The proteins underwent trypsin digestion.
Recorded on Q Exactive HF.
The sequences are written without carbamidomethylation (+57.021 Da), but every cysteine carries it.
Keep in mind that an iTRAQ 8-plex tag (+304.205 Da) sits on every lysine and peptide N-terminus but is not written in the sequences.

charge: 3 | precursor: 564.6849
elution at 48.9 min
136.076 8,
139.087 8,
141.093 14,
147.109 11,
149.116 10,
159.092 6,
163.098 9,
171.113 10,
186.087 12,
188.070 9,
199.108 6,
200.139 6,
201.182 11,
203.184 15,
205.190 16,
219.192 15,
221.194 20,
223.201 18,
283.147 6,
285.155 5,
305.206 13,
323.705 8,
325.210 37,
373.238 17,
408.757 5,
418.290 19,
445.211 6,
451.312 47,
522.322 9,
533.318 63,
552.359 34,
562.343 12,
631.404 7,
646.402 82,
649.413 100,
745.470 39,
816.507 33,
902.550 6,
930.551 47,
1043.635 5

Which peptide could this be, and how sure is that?
LDIVANLPTK - 99%

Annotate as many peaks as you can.
451.312 [y1] | 552.359 [y2] | 649.413 [y3] | 325.210 [y3^2] | 418.290 [b1] | 533.318 [b2] | 646.402 [b3] | 745.470 [b4] | 816.507 [b5] | 930.551 [b6] | 1043.635 [b7] | 631.404 [y3-H2O] | 373.238 [y4-NH3^2] | 902.550 [a6] | 171.113 [int VA] | 186.087 [int AN] | 285.155 [int VAN]

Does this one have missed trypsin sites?
No.

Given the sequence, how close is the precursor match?
Computed m/z 564.6887, giving -6.7 ppm error.

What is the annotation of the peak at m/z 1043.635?
The ion observed at m/z 1043.635 is b7. It represents the first 7 residues (LDIVANL), charge 1+.